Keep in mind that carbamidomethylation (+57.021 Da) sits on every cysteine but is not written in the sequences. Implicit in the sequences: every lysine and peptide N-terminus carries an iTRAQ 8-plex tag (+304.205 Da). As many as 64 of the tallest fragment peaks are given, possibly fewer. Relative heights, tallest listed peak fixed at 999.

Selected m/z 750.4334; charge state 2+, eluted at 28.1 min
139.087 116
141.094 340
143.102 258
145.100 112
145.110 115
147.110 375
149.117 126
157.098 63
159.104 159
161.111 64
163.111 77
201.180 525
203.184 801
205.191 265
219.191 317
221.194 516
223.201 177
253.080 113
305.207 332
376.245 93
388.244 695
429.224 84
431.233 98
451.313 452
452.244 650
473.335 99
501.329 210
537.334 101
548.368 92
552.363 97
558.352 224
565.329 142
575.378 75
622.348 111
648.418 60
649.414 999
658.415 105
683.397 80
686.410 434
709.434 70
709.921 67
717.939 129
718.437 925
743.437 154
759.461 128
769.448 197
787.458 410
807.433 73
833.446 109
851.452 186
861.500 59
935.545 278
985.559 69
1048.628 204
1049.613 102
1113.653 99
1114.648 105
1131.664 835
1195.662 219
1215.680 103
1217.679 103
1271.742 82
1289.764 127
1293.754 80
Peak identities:
| m/z | ion |
|---|---|
| 451.31 | y1 |
| 452.24 | b1 |
| 501.33 | b2-CH4SO |
| 537.33 | a2 |
| 552.36 | y2 |
| 558.35 | b3-CH4SO |
| 565.33 | b2 |
| 622.35 | b3 |
| 649.41 | y3 |
| 686.41 | b4-CH4SO |
| 718.44 | prec-CH4SO(2+) |
| 787.46 | b5-CH4SO |
| 833.45 | b5-H2O |
| 851.45 | b5 |
| 861.50 | y5-NH3 |
| 935.55 | y6 |
| 985.56 | b7-CH4SO |
| 1048.63 | y7 |
Peptide candidates:
1) M(+15.99)LGQTPTK (secure)
Calculated mass: 1498.8639 Da; Backbone bonds with an ion: 6 of 7

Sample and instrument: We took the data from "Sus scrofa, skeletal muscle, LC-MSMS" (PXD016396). Source organism: Sus scrofa domesticus. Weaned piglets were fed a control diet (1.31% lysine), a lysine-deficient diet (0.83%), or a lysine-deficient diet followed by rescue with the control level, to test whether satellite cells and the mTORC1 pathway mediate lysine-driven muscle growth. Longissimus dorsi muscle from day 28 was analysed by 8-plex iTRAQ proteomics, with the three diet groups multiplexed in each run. Protease: trypsin. These are HCD spectra acquired on Orbitrap Fusion.